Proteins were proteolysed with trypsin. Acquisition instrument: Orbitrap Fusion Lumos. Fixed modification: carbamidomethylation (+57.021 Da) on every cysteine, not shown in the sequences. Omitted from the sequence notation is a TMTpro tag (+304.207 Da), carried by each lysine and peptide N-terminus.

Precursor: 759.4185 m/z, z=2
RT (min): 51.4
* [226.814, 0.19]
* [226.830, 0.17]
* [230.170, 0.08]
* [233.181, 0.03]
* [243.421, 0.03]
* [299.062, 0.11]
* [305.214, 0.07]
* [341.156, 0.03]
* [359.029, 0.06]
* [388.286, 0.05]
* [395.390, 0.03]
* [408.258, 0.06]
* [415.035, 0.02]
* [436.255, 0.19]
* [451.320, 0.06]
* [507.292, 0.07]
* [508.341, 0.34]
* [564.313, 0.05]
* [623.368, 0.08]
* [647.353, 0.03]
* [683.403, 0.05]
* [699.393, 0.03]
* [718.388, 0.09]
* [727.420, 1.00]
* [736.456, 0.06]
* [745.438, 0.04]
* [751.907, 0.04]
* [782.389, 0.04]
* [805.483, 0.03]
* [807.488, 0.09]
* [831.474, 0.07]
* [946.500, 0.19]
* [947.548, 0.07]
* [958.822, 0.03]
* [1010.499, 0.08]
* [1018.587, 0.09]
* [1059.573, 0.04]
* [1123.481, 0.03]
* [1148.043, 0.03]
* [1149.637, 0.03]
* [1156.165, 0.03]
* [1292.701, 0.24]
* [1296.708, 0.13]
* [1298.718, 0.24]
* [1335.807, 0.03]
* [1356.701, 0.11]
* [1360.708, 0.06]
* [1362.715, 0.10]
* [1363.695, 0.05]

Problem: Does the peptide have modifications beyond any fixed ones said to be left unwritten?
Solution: Reportable modification: yes; oxidation on M4.

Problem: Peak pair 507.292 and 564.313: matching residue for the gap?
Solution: The step is 57.021; glycine (G) has residue mass 57.021 and matches it.

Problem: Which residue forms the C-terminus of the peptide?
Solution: K, that is, lysine.

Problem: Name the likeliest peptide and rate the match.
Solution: MAGM(ox)AIDGK
Confidence: 0.99
Alternatives: nothing close

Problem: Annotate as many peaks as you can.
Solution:
- 451.32: y1
- 508.34: y2
- 623.37: y3
- 736.46: y4
- 807.49: y5
- 436.26: b1
- 507.29: b2
- 564.31: b3
- 782.39: b5
- 1010.50: b7
- 947.55: y7-CH4SO
- 1018.59: y8-CH4SO
- 647.35: b4-CH4SO
- 718.39: b5-CH4SO
- 831.47: b6-CH4SO
- 946.50: b7-CH4SO
- 408.26: a1
- 727.42: precursor-CH4SO^2
- 305.21: whole tag

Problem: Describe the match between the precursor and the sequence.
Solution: Calc. m/z 759.4192, error -0.9 ppm.

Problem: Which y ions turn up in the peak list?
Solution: y1, y2, y3, y4 and y5.

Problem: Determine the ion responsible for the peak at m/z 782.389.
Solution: The peak at m/z 782.389 is the ion b5, which here means the first 5 residues (MAGMA), charge 1+.